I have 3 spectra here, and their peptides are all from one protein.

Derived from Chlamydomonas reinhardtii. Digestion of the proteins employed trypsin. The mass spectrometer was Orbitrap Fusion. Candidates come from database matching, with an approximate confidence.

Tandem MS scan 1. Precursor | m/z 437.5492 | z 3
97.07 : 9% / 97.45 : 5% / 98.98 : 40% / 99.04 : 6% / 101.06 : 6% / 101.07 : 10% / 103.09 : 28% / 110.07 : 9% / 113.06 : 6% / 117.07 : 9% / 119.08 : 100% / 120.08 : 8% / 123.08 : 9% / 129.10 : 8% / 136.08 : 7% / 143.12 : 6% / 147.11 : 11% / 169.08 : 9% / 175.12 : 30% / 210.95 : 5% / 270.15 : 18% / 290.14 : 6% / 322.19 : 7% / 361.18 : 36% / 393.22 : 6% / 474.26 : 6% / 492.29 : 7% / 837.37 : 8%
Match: ALHAVDDDLADR (99%)
Annotation: {"y3": 361.18, "y1": 175.12, "immonium H": 110.07, "b8": 837.37, "b5": 492.29, "b3": 322.19, "y2": 290.14, "b4": 393.22, "y4": 474.26}

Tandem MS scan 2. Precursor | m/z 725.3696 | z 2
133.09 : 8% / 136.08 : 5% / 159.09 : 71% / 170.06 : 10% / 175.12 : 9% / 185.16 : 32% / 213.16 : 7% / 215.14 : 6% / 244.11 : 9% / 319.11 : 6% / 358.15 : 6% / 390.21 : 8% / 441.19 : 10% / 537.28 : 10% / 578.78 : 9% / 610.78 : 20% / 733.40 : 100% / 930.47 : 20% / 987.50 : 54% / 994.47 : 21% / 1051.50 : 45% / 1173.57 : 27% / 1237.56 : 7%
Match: LVWGGGM[Oxidation]PVFTNR (99%)
Annotation: {"y6": 733.40, "immonium W": 159.09, "y10-CH4SO": 987.50, "y10": 1051.50, "a2": 185.16, "y9": 994.47, "y9-CH4SO": 930.47, "y11-NH3 2+": 610.78, "y4": 537.28, "internal WG": 244.11, "y1": 175.12, "y3": 390.21, "y11": 1237.56, "b2": 213.16, "internal WGGG": 358.15, "internal GGGM[Oxidation]": 319.11}

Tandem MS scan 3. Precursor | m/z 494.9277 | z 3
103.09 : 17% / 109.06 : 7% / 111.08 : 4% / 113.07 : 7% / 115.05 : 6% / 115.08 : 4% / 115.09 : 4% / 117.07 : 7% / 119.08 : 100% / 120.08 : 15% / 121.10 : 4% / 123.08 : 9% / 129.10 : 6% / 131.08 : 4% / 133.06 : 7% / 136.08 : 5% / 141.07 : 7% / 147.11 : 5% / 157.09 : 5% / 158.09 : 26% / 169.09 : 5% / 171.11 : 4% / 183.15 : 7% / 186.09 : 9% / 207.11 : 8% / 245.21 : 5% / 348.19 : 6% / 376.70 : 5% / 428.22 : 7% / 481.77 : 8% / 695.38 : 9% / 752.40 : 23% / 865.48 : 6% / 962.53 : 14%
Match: NASFTPLGPGLHSGK (99%)
Annotation: {"a2": 158.09, "y8": 752.40, "immonium F": 120.08, "y10": 962.53, "b2": 186.09, "y7": 695.38, "y10 2+": 481.77, "y4": 428.22, "y7 2+": 348.19, "y9": 865.48, "y1-H2O": 129.10, "y8 2+": 376.70, "y1": 147.11}

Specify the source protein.
FAD-binding domain-containing protein (CHLRE_02g096250v5, A0A2K3E1Z1).

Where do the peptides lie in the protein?
ALHAVDDDLADR (67-78), LVWGGGMPVFTNR (194-206), NASFTPLGPGLHSGK (420-434).

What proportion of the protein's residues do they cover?
8% of the protein: 40 of 482 residues.